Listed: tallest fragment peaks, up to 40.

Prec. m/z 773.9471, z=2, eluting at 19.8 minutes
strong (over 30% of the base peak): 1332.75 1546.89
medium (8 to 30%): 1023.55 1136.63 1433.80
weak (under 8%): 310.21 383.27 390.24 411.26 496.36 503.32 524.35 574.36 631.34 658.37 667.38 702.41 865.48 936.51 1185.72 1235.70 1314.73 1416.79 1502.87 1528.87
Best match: ITPVLSAYQALKDK
Reliability: 99%
Modified residues: none | Chemical formula: C71H119N17O21 | Calculated monoisotopic mass: 1545.8766 Da | Cleavages seen: 11 of 13 | Species: Mus musculus
Peak assignments: y3 390.24, y4 503.32, y5 574.36, y6 702.41, y7 865.48, y8 936.51, y9 1023.55, y10 1136.63, y11 1235.70, y12 1332.75, y13 1433.80, b4 411.26, b5 524.35, y12-H2O 1314.73, y12-NH3^2 658.37, y13-NH3 1416.79, a4 383.27, precursor 1546.89, internal-PVL 310.21, internal-PVLSAY 631.34

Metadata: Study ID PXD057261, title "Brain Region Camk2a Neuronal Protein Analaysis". Species of origin: Mus musculus. Camk2a+ excitatory neurons in mice were labelled in vivo with a cell-type-specific BONCAT tool (mutant PheRS expressed under Camk2a-Cre), brain regions were dissected, and labelled nascent proteins were enriched and analysed by LC-MS. These runs compare cortex from a BONCAT transgenic mouse with a wild-type background control to identify labelled neuronal proteins. Recorded for this sample: extract: BONCAT-labelled protein enrichment (DBCO beads). Protein cleavage by trypsin. The spectra were recorded on timsTOF Pro.